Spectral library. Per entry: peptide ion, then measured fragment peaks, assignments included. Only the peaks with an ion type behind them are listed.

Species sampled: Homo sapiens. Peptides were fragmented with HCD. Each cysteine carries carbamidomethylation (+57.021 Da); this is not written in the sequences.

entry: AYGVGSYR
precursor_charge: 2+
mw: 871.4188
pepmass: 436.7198
msms:
- [136.077, 54, "Y immonium"]
- [175.120, 9, "y1"]
- [207.114, 59, "a2"]
- [221.092, 2, "internal YG"]
- [235.109, 18, "b2"]
- [292.132, 16, "b3"]
- [425.215, 5, "y3"]
- [465.212, 3, "y4-NH3"]
- [482.239, 41, "y4"]
- [581.305, 11, "y5"]
- [621.307, 6, "y6-NH3"]
- [638.331, 100, "y6"]
- [801.397, 5, "y7"]
Match probability: 0.99

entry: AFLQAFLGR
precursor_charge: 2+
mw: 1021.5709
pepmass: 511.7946
msms:
- [120.081, 31, "F immonium"]
- [191.118, 59, "a2"]
- [219.113, 81, "b2"]
- [232.141, 17, "y2"]
- [242.151, 29, "internal LQ"]
- [332.198, 19, "b3"]
- [345.226, 14, "y3"]
- [346.195, 6, "y6++"]
- [394.226, 8, "y7-NH3++"]
- [402.741, 29, "y7++"]
- [460.254, 8, "b4"]
- [492.294, 39, "y4"]
- [531.293, 6, "b5"]
- [563.332, 100, "y5"]
- [674.364, 11, "y6-NH3"]
- [691.392, 93, "y6"]
- [804.475, 63, "y7"]
Match probability: 0.99